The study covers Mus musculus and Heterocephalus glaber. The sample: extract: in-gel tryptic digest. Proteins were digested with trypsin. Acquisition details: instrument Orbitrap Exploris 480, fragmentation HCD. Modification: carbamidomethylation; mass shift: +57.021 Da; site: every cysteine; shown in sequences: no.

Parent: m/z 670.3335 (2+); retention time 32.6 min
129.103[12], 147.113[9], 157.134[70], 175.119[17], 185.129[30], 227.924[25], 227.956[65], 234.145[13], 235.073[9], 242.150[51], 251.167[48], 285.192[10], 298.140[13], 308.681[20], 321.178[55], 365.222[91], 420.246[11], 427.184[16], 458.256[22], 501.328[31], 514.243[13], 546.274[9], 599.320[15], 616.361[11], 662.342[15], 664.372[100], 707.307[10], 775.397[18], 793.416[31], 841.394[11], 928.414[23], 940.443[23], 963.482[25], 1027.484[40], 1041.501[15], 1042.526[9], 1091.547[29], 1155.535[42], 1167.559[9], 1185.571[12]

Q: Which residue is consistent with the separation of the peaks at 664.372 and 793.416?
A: Subtraction gives 129.044, which matches the residue mass of glutamate (E) (129.043).

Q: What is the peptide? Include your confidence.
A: ALGASM(+15.99)EPFVSSK (confidence 99%)

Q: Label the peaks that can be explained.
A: y1-H2O at 129.103; y1 at 147.113; a2 at 157.134; b2 at 185.129; y2 at 234.145; SM(+15.99) internal at 235.073; b3 at 242.150; y3 at 321.178; y4 at 420.246; y9^2 at 514.243; y6 at 664.372; y7-H2O at 775.397; y7 at 793.416; y8 at 940.443; y9-CH4SO at 963.482; y9 at 1027.484; b11-CH4SO at 1042.526; y11 at 1155.535

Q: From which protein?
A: Enoyl-[acyl-carrier-protein] reductase, mitochondrial (Mecr, A0AAX6QXS7, Heterocephalus glaber), residues 366 to 378.

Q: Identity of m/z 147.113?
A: The m/z 147.113 peak is y1, meaning the last residue (K), charge 1+.